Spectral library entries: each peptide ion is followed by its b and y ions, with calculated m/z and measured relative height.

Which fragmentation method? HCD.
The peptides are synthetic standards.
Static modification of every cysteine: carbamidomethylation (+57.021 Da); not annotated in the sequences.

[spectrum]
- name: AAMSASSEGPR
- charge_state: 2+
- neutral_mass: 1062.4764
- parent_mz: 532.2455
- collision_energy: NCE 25
         m/z        Abund          Ion
      143.08           16           b2
      272.17            4           y2
      274.12           14           b3
      329.19           13           y3
      352.17            1         y7^2
      361.15           14           b4
      395.69            2         y8^2
      432.19            9           b5
      458.24            7           y4
      461.21           67         y9^2
      496.73            6        y10^2
      519.22            2           b6
      545.27           19           y5
      632.30           66           y6
      703.34           52           y7
      735.30            1           b8
      790.37          100           y8
      921.41           30           y9
      992.45            1          y10

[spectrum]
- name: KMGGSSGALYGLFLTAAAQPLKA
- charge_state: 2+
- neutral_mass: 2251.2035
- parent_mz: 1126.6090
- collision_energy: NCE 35
         m/z        Abund          Ion
      218.15           68           y2
      260.14            2           b2
      317.16            2           b3
      331.23           11           y3
      374.19            2           b4
      428.29          100           y4
      461.22            5           b5
      505.24            5        b11^2
      548.25            4           b6
      556.35            8           y5
      561.78            6        b12^2
      605.27            4           b7
      627.38           12           y6
      635.32           12        b13^2
      676.31           20           b8
      691.86            5        b14^2
      698.42           11           y7
      742.38            8        b15^2
      769.46            9           y8
      777.90            3        b16^2
      789.39           24           b9
      813.42            4        b17^2
      870.50           12           y9
      952.46           18          b10
      961.50            3        b20^2
      983.59            6          y10
     1009.48           13          b11
     1122.56           27          b12
     1130.66           12          y11
     1243.74            3          y12
     1269.63           15          b13
     1300.76           12          y13
     1382.71            7          b14
     1463.83            4          y14
     1483.76            2          b15

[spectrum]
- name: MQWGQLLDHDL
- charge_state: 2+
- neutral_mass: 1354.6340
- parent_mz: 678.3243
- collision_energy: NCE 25
         m/z        Abund          Ion
      132.10            7           y1
      260.11           68           b2
      384.19            5           y3
      446.19           12           b3
      499.21           13           y4
      503.21            4           b4
      548.77           10         y9^2
      612.30           16           y5
      612.80           46        y10^2
      631.27            2           b5
      725.38           10           y6
      853.44            6           y7
      910.46           43           y8
     1096.54          100           y9
     1224.60            5          y10

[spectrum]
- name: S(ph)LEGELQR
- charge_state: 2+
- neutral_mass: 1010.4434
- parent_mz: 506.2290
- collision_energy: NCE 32
         m/z        Abund          Ion
      175.12           12           y1
      281.09            3           b2
      303.18           11           y2
      410.13            3           b3
      416.26           18           y3
      545.30            9           y4
      602.33          100           y5
      731.37           55           y6
      844.45            8           y7

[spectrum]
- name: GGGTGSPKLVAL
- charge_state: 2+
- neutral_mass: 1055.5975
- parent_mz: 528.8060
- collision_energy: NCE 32
         m/z        Abund          Ion
      115.05            8           b2
      132.10           81           y1
      172.07           11           b3
      203.14          100           y2
      273.12           18           b4
      302.21            3           y3
      330.14            3           b5
      378.21            5         b9^2
      417.17            4           b6
      427.74            3        b10^2
      543.39            3           y5
      640.44           44           y6
      642.32            8           b8
      727.47            9           y7
      755.40           53           b9
      784.49           29           y8
      854.47           84          b10
      885.54            5           y9
      925.51           44          b11

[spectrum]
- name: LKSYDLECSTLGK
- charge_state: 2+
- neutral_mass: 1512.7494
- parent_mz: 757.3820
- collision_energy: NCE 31
         m/z        Abund          Ion
      147.11            8           y1
      204.13           21           y2
      242.19           29           b2
      317.22            8           y3
      329.22           11           b3
      418.27            5           y4
      492.28            1           b4
      505.30            8           y5
      607.31            8           b5
      665.33           17           y6
      700.84           31        y12^2
      720.39            3           b6
      794.37           16           y7
      849.44            4           b7
      907.46           21           y8
     1022.48           19           y9
     1096.50            3           b9
     1185.55           23          y10
     1197.55            4          b10
     1272.58          100          y11
     1310.63            4          b11
     1367.65            3          b12